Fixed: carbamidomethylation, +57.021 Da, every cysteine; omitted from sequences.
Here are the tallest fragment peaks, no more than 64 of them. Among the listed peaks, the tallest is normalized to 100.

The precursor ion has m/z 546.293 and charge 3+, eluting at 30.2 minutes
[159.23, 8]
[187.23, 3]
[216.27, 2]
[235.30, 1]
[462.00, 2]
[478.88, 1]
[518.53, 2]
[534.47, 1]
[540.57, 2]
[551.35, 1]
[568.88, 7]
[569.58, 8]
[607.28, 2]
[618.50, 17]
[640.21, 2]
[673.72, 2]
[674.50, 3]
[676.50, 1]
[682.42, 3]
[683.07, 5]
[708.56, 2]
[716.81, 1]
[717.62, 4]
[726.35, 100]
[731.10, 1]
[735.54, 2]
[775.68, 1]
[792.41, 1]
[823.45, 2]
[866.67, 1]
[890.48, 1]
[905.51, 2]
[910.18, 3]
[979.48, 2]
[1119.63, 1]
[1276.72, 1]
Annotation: y8++ at 518.53, y9++ at 568.88, y10++ at 618.50, y11++ at 682.42, y12++ at 726.35, b2 at 187.23, a2 at 159.23
Possible identities:
- SVSQVTLLEEGYRR	99%
Mods: none
Formula: C70H117N21O24
Share of listed intensity explained: 71%

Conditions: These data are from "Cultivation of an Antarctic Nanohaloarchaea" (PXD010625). Cell pellet bead-beaten in RIPA buffer; proteins separated on 3-8% Tris-acetate gel, silver-stained, sliced by size range, reduced, alkylated, trypsin-digested in gel; nanoLC-MS/MS on Orbitrap Fusion Lumos. Sample details: run type: fraction series; organism: Candidatus Nanohaloarchaeum antarcticus with Halorubrum lacusprofundi (enrichment co-culture); material: cells (whole cell protein extract); extract: SDS-PAGE gel slice, in-gel trypsin digest; fraction: gel slice below 52 kDa. The peptides result from digestion with trypsin. Instrument = Orbitrap Fusion Lumos. Fragments were measured at unit resolution, so match them within 0.5 m/z.